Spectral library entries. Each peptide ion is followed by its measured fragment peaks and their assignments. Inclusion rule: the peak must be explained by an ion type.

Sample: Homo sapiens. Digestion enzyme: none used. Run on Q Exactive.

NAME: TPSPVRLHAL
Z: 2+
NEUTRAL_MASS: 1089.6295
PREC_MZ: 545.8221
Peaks
(132.102 0.028) "y1"
(157.097 0.036) "int. PS-CO"
(171.113 0.135) "a2"
(185.092 0.067) "int. PS"
(199.108 0.191) "b2"
(203.139 0.063) "y2"
(268.129 0.039) "b3-H2O"
(286.140 0.072) "b3"
(340.199 0.034) "y3"
(603.373 0.020) "int. PVRLH"
(609.384 0.040) "y5"
(638.364 0.027) "b6"
(674.407 0.053) "int. PVRLHA"
(708.453 0.038) "y6"
(723.455 0.027) "a7"
(751.447 0.044) "b7"
(788.478 0.022) "y7-NH3"
(805.502 1.000) "y7"
(860.506 0.198) "a8"
(870.494 0.086) "b8-H2O"
(874.525 0.151) "y8-H2O"
(875.518 0.024) "y8-NH3"
(888.509 0.345) "b8"
(892.535 0.957) "y8"
(941.531 0.053) "b9-H2O"
(959.551 0.252) "b9"
(971.575 0.027) "y9-H2O"
(989.591 0.610) "y9"
(1090.635 0.892) "parent"
//
Confidence: confident

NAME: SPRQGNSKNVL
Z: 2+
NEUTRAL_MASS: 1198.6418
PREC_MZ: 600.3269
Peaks
(186.124 0.046) "int. NV-CO"
(214.119 0.049) "int. NV"
(231.170 0.013) "y2"
(341.193 0.019) "b3"
(419.218 0.017) "b8-H2O^2"
(469.252 0.022) "b4"
(476.737 0.048) "b9-NH3^2"
(525.775 0.026) "b10-H2O^2"
(591.321 0.027) "parent-H2O^2"
(640.316 0.045) "b6"
(709.337 0.013) "b7-H2O"
(727.348 0.059) "b7"
(837.437 0.013) "b8-H2O"
(838.417 0.058) "b8-NH3"
(855.443 0.330) "b8"
(969.489 0.442) "b9"
(1040.558 0.201) "a10"
(1051.531 0.127) "b10-NH3"
(1068.552 0.401) "b10"
(1199.643 1.000) "parent"
//
Confidence: confident

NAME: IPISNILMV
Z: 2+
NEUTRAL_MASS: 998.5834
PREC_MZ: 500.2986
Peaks
(183.149 0.050) "a2"
(201.123 0.034) "int. IS"
(211.144 0.051) "b2"
(249.126 0.246) "y2"
(298.176 0.044) "int. PIS"
(315.167 0.072) "int. ISN"
(324.229 0.036) "b3"
(341.218 0.038) "int. NIL"
(411.262 0.026) "b4"
(412.220 0.114) "int. PISN"
(428.251 0.083) "int. ISNI"
(497.307 0.113) "a5"
(507.291 0.077) "b5-H2O"
(525.302 0.584) "b5"
(610.392 0.260) "a6"
(620.375 0.047) "b6-H2O"
(621.361 0.133) "b6-NH3"
(638.386 1.000) "b6"
(723.472 0.046) "a7"
(734.440 0.064) "b7-NH3"
(751.471 0.168) "b7"
//
Confidence: confident